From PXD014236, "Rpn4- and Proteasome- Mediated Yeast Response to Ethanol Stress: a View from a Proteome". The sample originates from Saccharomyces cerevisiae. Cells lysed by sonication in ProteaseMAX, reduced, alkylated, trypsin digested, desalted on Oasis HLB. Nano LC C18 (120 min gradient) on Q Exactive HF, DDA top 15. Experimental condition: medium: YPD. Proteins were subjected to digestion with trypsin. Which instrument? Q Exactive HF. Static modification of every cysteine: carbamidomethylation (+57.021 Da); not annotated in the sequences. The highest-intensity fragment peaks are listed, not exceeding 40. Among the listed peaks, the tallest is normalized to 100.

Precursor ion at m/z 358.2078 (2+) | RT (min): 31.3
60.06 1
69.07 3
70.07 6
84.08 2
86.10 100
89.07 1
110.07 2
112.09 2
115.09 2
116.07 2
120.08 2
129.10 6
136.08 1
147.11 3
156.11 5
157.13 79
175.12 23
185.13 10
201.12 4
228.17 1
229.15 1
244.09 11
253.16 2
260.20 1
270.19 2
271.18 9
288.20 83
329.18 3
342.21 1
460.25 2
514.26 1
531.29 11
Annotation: y1 +R = 175.12 | y2 +L = 288.20 | y4 +GD = 460.25 | y5 +A = 531.29 | b2 +AI = 185.13 | y2-H2O = 270.19 | y2-NH3 = 271.18 | y5-NH3 = 514.26 | a2 = 157.13 | a3 = 228.17 | internal AGD = 244.09 | imm(L/I) = 86.10 | imm(R-NH3) = 112.09
Interpretation: AIAGDLR [strong]
Modified residues: none
Matched intensity: 87%
Residues the ladder does not order: A1-I2, G4-D5